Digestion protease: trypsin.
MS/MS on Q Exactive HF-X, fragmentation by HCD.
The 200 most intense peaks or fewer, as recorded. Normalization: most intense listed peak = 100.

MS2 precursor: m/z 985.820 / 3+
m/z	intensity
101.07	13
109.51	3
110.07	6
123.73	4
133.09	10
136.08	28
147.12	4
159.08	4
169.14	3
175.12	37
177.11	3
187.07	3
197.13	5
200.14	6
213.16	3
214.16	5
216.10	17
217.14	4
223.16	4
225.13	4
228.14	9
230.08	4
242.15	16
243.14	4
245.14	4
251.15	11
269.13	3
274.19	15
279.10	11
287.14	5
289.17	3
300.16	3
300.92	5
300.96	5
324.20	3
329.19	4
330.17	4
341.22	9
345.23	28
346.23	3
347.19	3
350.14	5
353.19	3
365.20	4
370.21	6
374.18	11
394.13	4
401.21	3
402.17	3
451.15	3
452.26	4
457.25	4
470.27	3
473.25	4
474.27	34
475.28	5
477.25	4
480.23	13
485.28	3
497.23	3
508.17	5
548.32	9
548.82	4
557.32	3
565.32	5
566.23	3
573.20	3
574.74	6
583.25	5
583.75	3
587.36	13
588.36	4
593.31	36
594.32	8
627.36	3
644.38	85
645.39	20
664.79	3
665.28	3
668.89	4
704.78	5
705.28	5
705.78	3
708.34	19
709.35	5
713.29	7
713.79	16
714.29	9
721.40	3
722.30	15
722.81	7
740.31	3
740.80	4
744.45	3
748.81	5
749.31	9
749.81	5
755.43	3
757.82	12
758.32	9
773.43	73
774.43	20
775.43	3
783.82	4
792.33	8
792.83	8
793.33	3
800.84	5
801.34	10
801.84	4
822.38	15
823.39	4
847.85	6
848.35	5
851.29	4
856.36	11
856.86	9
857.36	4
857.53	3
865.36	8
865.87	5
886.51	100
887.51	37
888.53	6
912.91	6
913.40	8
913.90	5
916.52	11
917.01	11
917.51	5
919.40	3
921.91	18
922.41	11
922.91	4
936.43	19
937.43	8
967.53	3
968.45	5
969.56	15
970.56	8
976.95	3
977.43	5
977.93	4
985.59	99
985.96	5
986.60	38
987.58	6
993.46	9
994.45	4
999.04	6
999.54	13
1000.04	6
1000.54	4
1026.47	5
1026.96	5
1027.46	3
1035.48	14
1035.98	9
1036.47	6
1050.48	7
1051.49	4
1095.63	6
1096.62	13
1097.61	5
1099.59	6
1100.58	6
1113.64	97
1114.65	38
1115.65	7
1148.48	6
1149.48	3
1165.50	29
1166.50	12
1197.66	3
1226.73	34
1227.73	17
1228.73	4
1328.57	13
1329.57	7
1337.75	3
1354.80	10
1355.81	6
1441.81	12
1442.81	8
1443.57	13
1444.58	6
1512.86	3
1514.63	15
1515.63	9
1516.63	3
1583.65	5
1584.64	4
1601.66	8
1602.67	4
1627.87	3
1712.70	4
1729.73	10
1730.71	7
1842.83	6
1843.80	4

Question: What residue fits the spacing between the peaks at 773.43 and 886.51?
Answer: The distance between the peaks is 113.08, which fits the residue mass of leucine or isoleucine (L/I), 113.08.

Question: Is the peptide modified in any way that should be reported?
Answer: No reportable modification.

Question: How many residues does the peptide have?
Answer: It contains 27 residues.

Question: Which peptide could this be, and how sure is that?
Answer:
* HLNDIDNNGGDYDASQIQVLEGLEAVR [firm]

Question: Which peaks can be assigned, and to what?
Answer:
mz,ion
101.07,Q immonium
110.07,H immonium
136.08,Y immonium
159.08,int. AS
175.12,y1
187.07,int. DA
200.14,int. LN-CO
213.16,int. VL
214.16,int. QI-CO
216.10,int. SQ
223.16,a2
225.13,int. LE-H2O
228.14,int. LN
230.08,int. ND
242.15,int. QI
243.14,int. LE
251.15,b2
269.13,int. ASQ-H2O
274.19,y2
279.10,int. DY
287.14,int. ASQ
300.16,int. LEG
329.19,int. SQI
341.22,int. IQV
345.23,y3
346.23,y3 M+1
347.19,b3-H2O
350.14,int. YDA
365.20,b3
370.21,int. QIQ
394.13,int. DYD
402.17,int. DASQ
451.15,int. GDYD
457.25,y4-NH3
470.27,int. QVLE
474.27,y4
475.28,y4 M+1
480.23,b4
497.23,b9++
548.32,y10-H2O++
548.82,y10-H2O++ M+1
557.32,y10++
574.74,b11-NH3++
583.25,b11++
583.75,b11++ M+1
587.36,y5
588.36,y5 M+1
593.31,b5
594.32,b5 M+1
627.36,y6-NH3
644.38,y6
645.39,y6 M+1
664.79,b12++
668.89,y12-H2O++
708.34,b6
709.35,b6 M+1
713.29,b13-H2O++
713.79,b13-NH3++
714.29,b13-NH3++ M+1
722.30,b13++
722.81,b13++ M+1
748.81,b14-H2O++
749.31,b14-NH3++
749.81,b14-NH3++ M+1
757.82,b14++
758.32,b14++ M+1
773.43,y7
774.43,y7 M+1
775.43,y7 M+2
792.33,b15-H2O++
792.83,b15-H2O++ M+1
793.33,b15-H2O++ M+2
801.34,b15++
801.84,b15++ M+1
822.38,b7
823.39,b7 M+1
856.36,b16-H2O++
856.86,b16-H2O++ M+1
857.36,b16-H2O++ M+2
865.36,b16++
865.87,b16++ M+1
886.51,y8
887.51,y8 M+1
912.91,b17-H2O++
913.40,b17-NH3++
913.90,b17-NH3++ M+1
919.40,b8-NH3
921.91,b17++
922.41,b17++ M+1
922.91,b17++ M+2
936.43,b8
937.43,b8 M+1
977.43,b18-NH3++
977.93,b18-NH3++ M+1
993.46,b9
994.45,b9 M+1
1026.47,b19-H2O++
1026.96,b19-NH3++
1027.46,b19-NH3++ M+1
1035.48,b19++
1035.98,b19++ M+1
1036.47,b19++ M+2
1050.48,b10
1051.49,b10 M+1
1095.63,y10-H2O
1096.62,y10-NH3
1097.61,y10-NH3 M+1
1113.64,y10
1114.65,y10 M+1
1115.65,y10 M+2
1148.48,b11-NH3
1149.48,b11-NH3 M+1
1165.50,b11
1166.50,b11 M+1
1226.73,y11
1227.73,y11 M+1
1228.73,y11 M+2
1328.57,b12
1329.57,b12 M+1
1337.75,y12-NH3
1354.80,y12
1355.81,y12 M+1
1512.86,y14
1514.63,b14
1515.63,b14 M+1
1516.63,b14 M+2
1583.65,b15-H2O
1584.64,b15-H2O M+1
1601.66,b15
1602.67,b15 M+1
1627.87,y15
1712.70,b16-NH3
1729.73,b16
1842.83,b17

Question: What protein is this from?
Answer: DNA gyrase subunit B (gyrB, A0A1D2L125, Brochothrix thermosphacta), residues 5 to 31.

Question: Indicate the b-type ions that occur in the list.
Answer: b2, b3, b4, b5, b6, b7, b8, b9, b10, b11, b12, b13, b14, b15, b16, b17 and b19.